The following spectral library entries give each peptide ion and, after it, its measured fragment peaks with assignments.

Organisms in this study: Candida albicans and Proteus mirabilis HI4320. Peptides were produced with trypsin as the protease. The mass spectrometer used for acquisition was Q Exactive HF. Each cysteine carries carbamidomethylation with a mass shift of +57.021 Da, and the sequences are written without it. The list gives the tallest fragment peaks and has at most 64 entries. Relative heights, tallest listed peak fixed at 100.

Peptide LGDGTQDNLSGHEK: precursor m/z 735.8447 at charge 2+
[
129.1021:29% y1-H2O
130.0862:23% y1-NH3
141.0658:13% internal-GT-H2O
142.1225:20%
143.1177:17% a2
147.1125:22% y1
159.0760:13% internal-GT
166.0606:14%
167.0924:12% internal-GH-CO
171.1125:37% b2
173.0556:20% internal-GD
181.1082:17%
192.0768:18%
195.0875:23% internal-GH
209.1034:73%
216.1187:13%
228.0972:13%
230.0767:20% internal-DN
230.1134:9% internal-TQ
240.1336:12%
244.0927:9% internal-QD
256.0924:16% internal-DGT-H2O
258.1442:32% a3
267.1092:31% internal-HE
274.1027:9% internal-DGT
276.1560:30% y2
282.1190:17% internal-SGH
285.1203:26%
286.1368:25% b3
295.1027:23%
302.8045:20%
313.1117:29%
324.1289:19% internal-GHE
341.1085:10%
343.1601:15% b4
384.1494:11%
395.2046:14% y3-H2O
398.2021:10%
411.1608:26% internal-SGHE
413.2146:46% y3
426.1985:16% b5-H2O
435.1971:16%
470.2340:55% y4
524.2528:15%
539.2582:10% y5-H2O
557.2664:100% y5
596.2724:12%
670.3527:32% y6
671.3657:16%
766.3939:10%
767.3742:10% y7-NH3
784.3984:52% y7
785.3908:15%
864.3513:12%
865.3629:15%
881.3857:13%
882.3865:14% y8-NH3
899.4198:67% y8
1010.4537:34% y9-NH3
1027.4789:30% y9
1128.5234:9% y10
1185.5415:19% y11
1186.5623:9%
1357.5851:12% y13
]
Posterior probability: 0.99

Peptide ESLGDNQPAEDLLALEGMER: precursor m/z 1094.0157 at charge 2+
[
120.0807:9%
169.0971:5% internal-PA
173.1288:8% internal-SL-CO
175.1192:26% y1
199.0712:16% b2-H2O
201.1239:9% internal-SL
217.0823:8% b2
226.0830:7%
230.0774:5% internal-DN
243.1083:10% internal-NQ
244.0914:6%
262.0857:5%
266.1505:9%
269.0871:7%
286.1390:13% internal-LGD
287.0979:15% internal-GDN
294.1439:10%
298.1395:10% internal-PAE
304.1256:6%
304.1600:7% y2
312.1525:16% b3-H2O
323.0989:5%
341.1098:5%
369.1778:13% b4-H2O
375.1667:5%
380.1215:6%
398.1321:10%
400.1830:15% internal-LGDN
413.1676:14% internal-PAED
415.1589:8% internal-GDNQ
458.2974:8%
466.1957:5%
484.2030:14% b5-H2O
492.2231:62% y4
511.2120:9%
526.2524:7% internal-PAEDL
528.2421:7%
553.2205:5%
580.2338:12%
581.2247:10%
597.2608:6%
598.2462:8% b6-H2O
599.2335:5% b6-NH3
616.2535:7% b6
621.2667:31% y5
639.3319:7% internal-PAEDLL
709.2770:10%
726.2996:7% b7-H2O
727.2975:10% b7-NH3
734.3524:28% y6
744.3098:6% b7
782.4696:6%
805.3864:42% y7
893.5040:5%
918.4688:21% y8
1031.5573:27% y9
1146.5757:20% y10
1275.6216:9% y11
1346.6407:10% y12
1426.6935:6% y13-NH3
1443.3114:5%
1443.7151:100% y13
1554.7192:6% y14-NH3
1555.7527:6%
]
Posterior probability: 0.99

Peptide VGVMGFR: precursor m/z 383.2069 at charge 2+
[
120.0811:100% immonium F
129.1023:30% a2
130.0868:8%
136.0757:19%
147.1129:8%
155.1179:10%
156.0775:16%
157.0974:22% b2
158.0926:26% y1-NH3
159.1132:22%
167.0930:10%
169.1339:24%
175.1191:69% y1
177.1026:23%
187.1429:9%
190.0965:7%
195.0878:19%
197.1291:10%
201.1236:17%
203.1215:11% internal-VM-CO
213.0991:19%
215.1147:8%
217.1372:9%
218.6776:8%
231.1171:9% internal-VM
245.1323:7%
305.1623:22% y5(2+)
322.1883:8% y2
326.1845:5%
359.2426:6%
362.1823:20% y3-NH3
379.2086:47% y3
407.9931:6%
493.2267:21% y4-NH3
510.2501:71% y4
579.3255:9%
609.3182:16% y5
649.3117:7% y6-NH3
666.3402:96% y6
749.3253:5%
]
Posterior probability: 0.99

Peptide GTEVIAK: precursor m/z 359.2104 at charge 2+
[
120.0808:21%
127.0391:4%
129.1022:62% y1-H2O
130.0862:43% y1-NH3
131.0813:53% a2
131.0913:5% y1-NH3+i
136.0764:3%
140.0706:6%
141.0656:29% b2-H2O
145.0494:7%
147.1124:65% y1
156.1016:3%
157.1333:7% internal-IA-CO
158.0919:5%
159.0761:18% b2
175.1190:18%
183.1124:20%
185.1275:4% internal-IA
185.1646:17% internal-VI-CO
187.3353:3%
200.1388:17% y2-H2O
201.1228:41% y2-NH3
203.1024:12% internal-TE-CO
211.1074:10% internal-EV-H2O
213.0873:5% internal-TE-H2O
213.1597:12% internal-VI
216.2889:7%
218.1494:100% y2
229.1175:39% internal-EV
231.0974:10% internal-TE
237.0707:3%
242.1130:10%
248.0253:3%
265.0658:52%
266.0278:9%
270.1077:22% b3-H2O
272.1713:10%
280.1277:5%
281.8951:4%
284.0356:4%
287.1510:4%
288.1206:4% b3
292.0891:4%
296.1970:7%
324.1922:12% internal-EVI-H2O
331.2338:34% y3
341.1811:5%
342.2043:14% internal-EVI
369.1768:12% b4-H2O
419.2046:6%
430.3018:23% y4
520.2523:5%
541.3356:8% y5-H2O
542.0584:4%
559.3431:21% y5
]
Posterior probability: 0.98

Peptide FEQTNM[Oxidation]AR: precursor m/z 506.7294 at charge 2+
[
120.0812:28% immonium F
125.8635:1%
129.1026:13%
130.0868:3%
136.0765:1%
138.7604:2%
147.1134:4%
152.0564:2%
155.0935:2%
158.0927:3% y1-NH3
166.0977:2%
175.1194:15% y1
185.1289:2%
185.1656:1%
186.0926:2%
187.1080:1%
200.1396:4%
204.1344:3%
221.1029:1%
226.1178:2%
235.1196:2%
239.1144:2%
240.0983:2%
241.1298:7%
241.5909:1%
244.1309:2%
246.1552:2% y2
249.0975:2%
249.1240:11% a2
253.0938:2%
260.0878:2%
277.1190:2% b2
301.1887:6%
312.1663:2%
314.1361:5%
327.1296:1%
329.1899:2%
376.1717:2%
393.1955:2% y3
415.2509:6%
419.9948:2%
425.2544:3%
442.2777:100%
457.4992:1%
544.2830:7% y5-CH4SO
545.2739:1%
578.3000:2%
608.2823:3% y5
654.3376:1%
655.3210:3%
672.3411:10% y6-CH4SO
736.3435:2% y6
843.4052:2%
]
Posterior probability: 0.99